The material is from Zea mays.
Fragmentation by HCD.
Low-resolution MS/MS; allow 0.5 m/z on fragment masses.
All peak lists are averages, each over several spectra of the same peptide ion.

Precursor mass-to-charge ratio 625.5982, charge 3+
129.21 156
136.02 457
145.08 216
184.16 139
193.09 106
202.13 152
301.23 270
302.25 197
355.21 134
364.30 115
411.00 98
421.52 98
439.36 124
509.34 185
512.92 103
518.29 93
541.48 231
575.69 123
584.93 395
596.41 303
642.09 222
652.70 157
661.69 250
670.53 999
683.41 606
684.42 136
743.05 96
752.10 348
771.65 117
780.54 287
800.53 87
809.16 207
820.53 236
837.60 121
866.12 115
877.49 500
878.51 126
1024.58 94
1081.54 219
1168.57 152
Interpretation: SGGGGGYGNSGFGHSSGGYGR
Probability: 0.99
Mods: none
Monoisotopic mass: 1873.7728 Da
Explained intensity: 82%
Bonds covered: 15 of 20
Residues the ladder does not order: S1-G2, G17-R21
Identified fragments: y5 509.34, y6 +S 596.41, y7 +S 683.41, y8 +H 820.53, y8(2+) 411.00, y9 +G 877.49, y9(2+) 439.36, y10 +F 1024.58, y10(2+) 512.92, y11 +G 1081.54, y11(2+) 541.48, y12 +S 1168.57, y12(2+) 584.93, y13(2+) +N 642.09, y14(2+) +G 670.53, y15(2+) +Y 752.10, y16(2+) +G 780.54, y17(2+) +G 809.16, y18(2+) +G 837.60, y19(2+) +G 866.12, b2 +SG 145.08, b3 +G 202.13, y15-18(2+) 743.05, y16-18(2+) 771.65, b3-18 184.16, b6-18 355.21, b7-18 518.29, immonium Y 136.02, y7+i 684.42, y9+i 878.51